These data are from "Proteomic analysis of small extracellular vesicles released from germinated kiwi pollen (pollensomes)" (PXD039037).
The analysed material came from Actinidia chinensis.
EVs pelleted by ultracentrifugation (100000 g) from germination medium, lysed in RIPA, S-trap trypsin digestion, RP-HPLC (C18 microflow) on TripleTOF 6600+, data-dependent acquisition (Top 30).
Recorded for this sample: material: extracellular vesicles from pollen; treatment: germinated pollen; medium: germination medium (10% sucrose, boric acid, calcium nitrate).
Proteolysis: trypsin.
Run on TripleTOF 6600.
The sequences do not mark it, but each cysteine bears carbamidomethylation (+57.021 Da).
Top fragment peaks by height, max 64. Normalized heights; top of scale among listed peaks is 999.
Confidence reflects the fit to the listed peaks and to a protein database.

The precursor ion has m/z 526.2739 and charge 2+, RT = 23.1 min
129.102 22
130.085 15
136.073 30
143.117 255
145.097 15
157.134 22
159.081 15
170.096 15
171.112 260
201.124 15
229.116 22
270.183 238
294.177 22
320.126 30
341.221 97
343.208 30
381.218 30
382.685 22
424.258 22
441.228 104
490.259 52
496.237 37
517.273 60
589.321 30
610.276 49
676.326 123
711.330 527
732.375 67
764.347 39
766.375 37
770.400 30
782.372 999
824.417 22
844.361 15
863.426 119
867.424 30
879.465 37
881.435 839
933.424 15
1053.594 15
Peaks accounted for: 129.102: y1-18, 130.085: y1-17, 143.117: a2, 171.112: b2, 270.183: b3, 294.177: y2, 341.221: b4, 381.218: y3, 382.685: y7-18^2, 424.258: b5-18, 441.228: y8^2, 496.237: y4, 517.273: precursor-18^2, 610.276: y5, 711.330: y6, 764.347: y7-18, 782.372: y7, 863.426: y8-18, 881.435: y8
Rank 1: GIVATNDSFK (99%)
Mods: none | Elemental formula: C46H74N12O16 | Explained intensity: 85% | Bond coverage: 7 of 9 | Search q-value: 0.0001 | Protein match: Alanine--tRNA ligase (CEY00_Acc20442, A0A2R6Q9L5) | Location: 477-486 | Organism: Actinidia chinensis | Neutral mass: 1050.533 Da